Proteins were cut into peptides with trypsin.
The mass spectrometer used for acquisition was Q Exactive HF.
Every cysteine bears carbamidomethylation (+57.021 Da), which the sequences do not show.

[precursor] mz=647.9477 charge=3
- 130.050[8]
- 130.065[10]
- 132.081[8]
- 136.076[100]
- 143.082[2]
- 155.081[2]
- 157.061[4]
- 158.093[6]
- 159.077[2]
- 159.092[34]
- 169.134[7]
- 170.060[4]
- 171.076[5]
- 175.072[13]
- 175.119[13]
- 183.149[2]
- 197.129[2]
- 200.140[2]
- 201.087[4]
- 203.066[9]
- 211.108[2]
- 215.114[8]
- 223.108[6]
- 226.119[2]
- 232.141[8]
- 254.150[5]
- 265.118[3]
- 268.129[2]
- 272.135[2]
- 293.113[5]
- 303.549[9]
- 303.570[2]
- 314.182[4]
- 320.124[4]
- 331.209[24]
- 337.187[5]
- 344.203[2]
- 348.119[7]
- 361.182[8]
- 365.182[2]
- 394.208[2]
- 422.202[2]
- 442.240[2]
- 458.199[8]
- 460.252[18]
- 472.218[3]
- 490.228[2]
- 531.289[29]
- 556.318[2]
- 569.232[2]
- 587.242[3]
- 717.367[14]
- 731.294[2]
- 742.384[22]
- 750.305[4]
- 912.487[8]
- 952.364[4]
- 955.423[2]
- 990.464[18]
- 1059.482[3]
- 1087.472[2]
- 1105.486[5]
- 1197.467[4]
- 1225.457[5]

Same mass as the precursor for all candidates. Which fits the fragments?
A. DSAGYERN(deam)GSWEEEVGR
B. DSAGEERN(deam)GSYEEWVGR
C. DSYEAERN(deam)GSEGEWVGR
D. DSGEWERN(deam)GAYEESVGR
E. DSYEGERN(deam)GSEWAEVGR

DSYEGERN(deam)GSEWAEVGR, listed as E. Matching b and y ions: 5 for A, 4 for B, 4 for C, 4 for D and 11 for E.

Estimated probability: 98%
Peaks accounted for: 136.08 -> immonium Y; 158.09 -> y1-NH3+; 159.09 -> immonium W; 175.07 -> a2+; 175.12 -> y1+; 201.09 -> internal AE; 203.07 -> b2+; 215.11 -> y2-NH3+; 232.14 -> y2+; 265.12 -> internal YE-CO; 272.14 -> internal RN(deam); 293.11 -> internal YE; 314.18 -> y3-NH3+; 331.21 -> y3+; 348.12 -> b3-H2O+; 442.24 -> y4-H2O+; 458.20 -> internal GERN(deam); 460.25 -> y4+; 472.22 -> internal EGER; 531.29 -> y5+; 717.37 -> y6+; 952.36 -> b8+; 990.46 -> y9+; 1087.47 -> y10-H2O+; 1105.49 -> y10+; 1197.47 -> a11+; 1225.46 -> b11+